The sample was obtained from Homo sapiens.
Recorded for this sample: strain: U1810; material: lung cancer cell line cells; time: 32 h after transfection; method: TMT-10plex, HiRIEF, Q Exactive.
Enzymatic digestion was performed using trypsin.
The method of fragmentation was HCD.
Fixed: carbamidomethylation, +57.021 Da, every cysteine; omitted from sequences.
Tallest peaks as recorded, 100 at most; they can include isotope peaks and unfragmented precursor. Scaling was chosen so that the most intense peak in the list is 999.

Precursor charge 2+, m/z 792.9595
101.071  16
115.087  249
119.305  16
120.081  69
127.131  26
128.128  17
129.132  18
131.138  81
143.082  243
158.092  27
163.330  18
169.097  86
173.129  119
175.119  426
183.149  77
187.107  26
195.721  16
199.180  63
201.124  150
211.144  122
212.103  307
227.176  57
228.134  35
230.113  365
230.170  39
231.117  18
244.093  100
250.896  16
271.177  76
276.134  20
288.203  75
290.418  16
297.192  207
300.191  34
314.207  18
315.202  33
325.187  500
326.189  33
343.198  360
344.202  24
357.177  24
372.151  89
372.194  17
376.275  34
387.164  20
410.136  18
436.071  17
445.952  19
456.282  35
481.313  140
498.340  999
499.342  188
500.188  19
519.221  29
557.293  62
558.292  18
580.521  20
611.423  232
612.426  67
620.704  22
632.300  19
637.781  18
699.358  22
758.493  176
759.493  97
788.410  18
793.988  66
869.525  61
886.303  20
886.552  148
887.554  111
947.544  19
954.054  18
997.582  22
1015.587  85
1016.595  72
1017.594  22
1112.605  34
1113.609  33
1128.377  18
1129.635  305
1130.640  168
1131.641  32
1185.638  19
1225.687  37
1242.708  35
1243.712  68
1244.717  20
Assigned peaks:
y1 +R	175.119
y2 +I	288.203
y4 +PL	498.340
y5 +L	611.423
y6 +F	758.493
y7 +Q	886.552
y8 +E	1015.587
y9 +N	1129.635
b1 +[Carbamyl]-V	143.082
b2 +S	230.113
b3 +L	343.198
b4 +L	456.282
y1-NH3	158.092
y2-NH3	271.177
y4-NH3	481.313
y7-NH3	869.525
y8-H2O	997.582
y9-NH3	1112.605
y10-NH3	1225.687
b2-H2O	212.103
b3-H2O	325.187
a1	115.087
a3	315.202
SL-CO internal	173.129
LP-CO internal	183.149
LL-CO internal	199.180
SL internal	201.124
LP internal	211.144
LL internal	227.176
LN internal	228.134
NE internal	244.093
QF internal	276.134
SLL internal	314.207
LNE internal	357.177
NEQ internal	372.151
NEQF internal	519.221
Imm-Q	101.071
Imm-F	120.081
b2 M+1	231.117
b3-H2O M+1	326.189
b3 M+1	344.202
y4 M+1	499.342
y5 M+1	612.426
y6 M+1	759.493
y7 M+1	887.554
y8 M+1	1016.595
y8 M+2	1017.594
y9-NH3 M+1	1113.609
y9 M+1	1130.640
y9 M+2	1131.641
Peptide call: [Carbamyl]-VSLLNEQFLPLIR
Conf.: 99%
Modifications: carbamylation on the N-terminus; Calculated monoisotopic mass: 1583.9035 Da; Share of listed intensity explained: 85%; Protein: HEAT repeat-containing protein 1 (HEATR1, Q9H583)